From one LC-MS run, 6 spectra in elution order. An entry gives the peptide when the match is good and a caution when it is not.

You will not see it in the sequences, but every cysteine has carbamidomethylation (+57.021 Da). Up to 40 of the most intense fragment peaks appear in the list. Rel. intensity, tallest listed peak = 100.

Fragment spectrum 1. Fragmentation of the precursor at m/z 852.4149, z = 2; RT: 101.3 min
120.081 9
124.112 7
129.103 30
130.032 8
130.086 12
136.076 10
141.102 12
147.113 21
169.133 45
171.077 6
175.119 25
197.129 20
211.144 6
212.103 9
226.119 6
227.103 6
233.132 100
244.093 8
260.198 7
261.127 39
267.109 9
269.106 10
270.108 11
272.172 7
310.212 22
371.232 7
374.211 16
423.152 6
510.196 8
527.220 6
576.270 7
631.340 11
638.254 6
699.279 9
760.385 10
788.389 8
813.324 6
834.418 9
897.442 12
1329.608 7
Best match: M[Oxidation]LLSDVMHENEQLK picked at isotope +1
Certainty: firm
PTMs: oxidation on M1
Chemical formula: C71H119N19O25S2
Intensity explained: 62%
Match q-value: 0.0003
Ions assigned:
147.113  y1
260.198  y2
631.340  y5
760.385  y6
897.442  y7
1329.608  y11
261.127  b2
374.211  b3
576.270  b5
129.103  y1-H2O
130.086  y1-NH3
371.232  y3-NH3
197.129  b2-CH4SO
310.212  b3-CH4SO
233.132  a2
244.093  internal EN
267.109  internal HE
269.106  internal MH
510.196  internal HENE

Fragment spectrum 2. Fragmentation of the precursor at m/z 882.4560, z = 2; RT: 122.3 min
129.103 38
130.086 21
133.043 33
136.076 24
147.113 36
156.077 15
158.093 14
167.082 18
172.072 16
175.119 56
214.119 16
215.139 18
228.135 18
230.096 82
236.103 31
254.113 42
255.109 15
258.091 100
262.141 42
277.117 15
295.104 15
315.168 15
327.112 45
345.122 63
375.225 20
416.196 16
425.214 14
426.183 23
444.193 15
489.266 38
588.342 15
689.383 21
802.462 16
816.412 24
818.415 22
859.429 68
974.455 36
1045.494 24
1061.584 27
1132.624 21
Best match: TSPCSVAGTTLTVNLDK
Certainty: firm
PTMs: only the fixed ones
Chemical formula: C73H126N20O28S
Intensity explained: 41%
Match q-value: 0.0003
Ions assigned:
147.113  y1
262.141  y2
375.225  y3
489.266  y4
588.342  y5
689.383  y6
802.462  y7
1061.584  y10
1132.624  y11
129.103  y1-H2O
130.086  y1-NH3
228.135  internal VAG
315.168  internal TVN
327.112  internal SPC-H2O
345.122  internal SPC
444.193  internal PCSV
133.043  immonium C(cam)

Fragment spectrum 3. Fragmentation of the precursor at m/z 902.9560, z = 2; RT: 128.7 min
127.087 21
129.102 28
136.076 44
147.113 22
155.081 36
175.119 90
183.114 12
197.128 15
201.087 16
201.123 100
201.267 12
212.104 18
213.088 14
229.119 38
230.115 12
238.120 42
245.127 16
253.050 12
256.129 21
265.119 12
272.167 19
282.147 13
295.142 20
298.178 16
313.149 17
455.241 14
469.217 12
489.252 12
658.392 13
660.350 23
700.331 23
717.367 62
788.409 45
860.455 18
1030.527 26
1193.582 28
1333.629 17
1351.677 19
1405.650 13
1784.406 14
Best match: DIAGPGTYELAGPGPFSR
Certainty: good
PTMs: none
Chemical formula: C81H121N21O26
Intensity explained: 70%
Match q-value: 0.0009
Ions assigned:
175.119  y1
660.350  y6
717.367  y7
788.409  y8
1030.527  y10
1193.582  y11
1351.677  y13
229.119  b2
245.127  y2-NH3
489.252  y4-NH3
700.331  y7-NH3
282.147  b3-H2O
201.123  a2
127.087  internal GP-CO
155.081  internal GP
212.104  internal GPG
238.120  internal PGT-H2O
256.129  internal PGT
265.119  internal TY
313.149  internal GPGT
136.076  immonium Y

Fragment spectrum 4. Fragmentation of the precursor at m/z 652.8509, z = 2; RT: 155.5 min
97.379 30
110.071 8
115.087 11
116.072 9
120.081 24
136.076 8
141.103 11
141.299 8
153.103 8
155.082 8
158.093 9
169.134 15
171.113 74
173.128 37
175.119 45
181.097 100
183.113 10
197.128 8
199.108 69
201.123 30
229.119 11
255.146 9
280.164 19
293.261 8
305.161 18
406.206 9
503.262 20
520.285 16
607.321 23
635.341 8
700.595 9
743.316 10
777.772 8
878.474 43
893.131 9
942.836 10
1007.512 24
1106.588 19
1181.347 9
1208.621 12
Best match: PTVEGTLSPTFR
Certainty: firm
PTMs: none
Chemical formula: C58H93N15O19
Intensity explained: 73%
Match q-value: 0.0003
Ions assigned:
175.119  y1
520.285  y4
607.321  y5
878.474  y8
1007.512  y9
1106.588  y10
199.108  b2
158.093  y1-NH3
305.161  y2-NH3
406.206  y3-NH3
503.262  y4-NH3
181.097  b2-H2O
280.164  b3-H2O
171.113  a2
173.128  internal TV-CO
183.113  internal TV-H2O
201.123  internal TV
229.119  internal VE
120.081  immonium F

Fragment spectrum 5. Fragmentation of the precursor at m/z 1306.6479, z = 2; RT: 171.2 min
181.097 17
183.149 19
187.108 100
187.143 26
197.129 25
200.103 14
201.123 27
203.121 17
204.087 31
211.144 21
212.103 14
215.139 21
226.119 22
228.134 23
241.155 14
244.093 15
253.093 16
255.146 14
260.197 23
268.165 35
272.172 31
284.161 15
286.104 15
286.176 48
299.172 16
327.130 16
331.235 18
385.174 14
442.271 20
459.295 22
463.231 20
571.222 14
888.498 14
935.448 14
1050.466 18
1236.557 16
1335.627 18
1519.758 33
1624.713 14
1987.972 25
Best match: VMGADNPLHDWVSDSVWGSVQALK picked at isotope +1
Certainty: good
PTMs: none
Chemical formula: C116H175N31O36S
Intensity explained: 31%
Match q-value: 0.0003
Ions assigned:
260.197  y2
331.235  y3
459.295  y4
888.498  y8
935.448  b9
1050.466  b10
1236.557  b11
1335.627  b12
1624.713  b15
442.271  y4-NH3
571.222  b6-NH3
203.121  a2
244.093  internal GAD
299.172  internal VQA
327.130  internal DNP
463.231  internal PLHD

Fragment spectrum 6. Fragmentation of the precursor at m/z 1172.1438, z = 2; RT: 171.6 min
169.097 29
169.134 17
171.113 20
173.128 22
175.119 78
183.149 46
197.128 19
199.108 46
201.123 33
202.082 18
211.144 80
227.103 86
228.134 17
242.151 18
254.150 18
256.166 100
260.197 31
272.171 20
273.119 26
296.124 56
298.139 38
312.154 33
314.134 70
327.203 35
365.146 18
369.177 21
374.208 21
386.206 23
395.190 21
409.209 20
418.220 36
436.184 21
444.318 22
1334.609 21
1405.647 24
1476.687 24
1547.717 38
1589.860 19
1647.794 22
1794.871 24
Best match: GVVAPESIGLAADEQFNSLAILK picked at isotope +1
Certainty: tentative
Ions assigned:
260.197  y2
444.318  y4
1589.860  y15
256.166  b3
327.203  b4

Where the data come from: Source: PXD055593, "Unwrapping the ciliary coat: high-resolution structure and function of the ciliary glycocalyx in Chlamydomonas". The specimen is from Chlamydomonas reinhardtii. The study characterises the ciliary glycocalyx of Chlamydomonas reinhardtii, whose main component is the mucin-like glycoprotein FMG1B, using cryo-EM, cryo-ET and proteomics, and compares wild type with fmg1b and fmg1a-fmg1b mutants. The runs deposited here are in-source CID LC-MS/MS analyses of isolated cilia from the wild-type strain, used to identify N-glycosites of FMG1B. enzyme=trypsin. The fragmentation method was HCD, and the measurements were made on Q Exactive HF.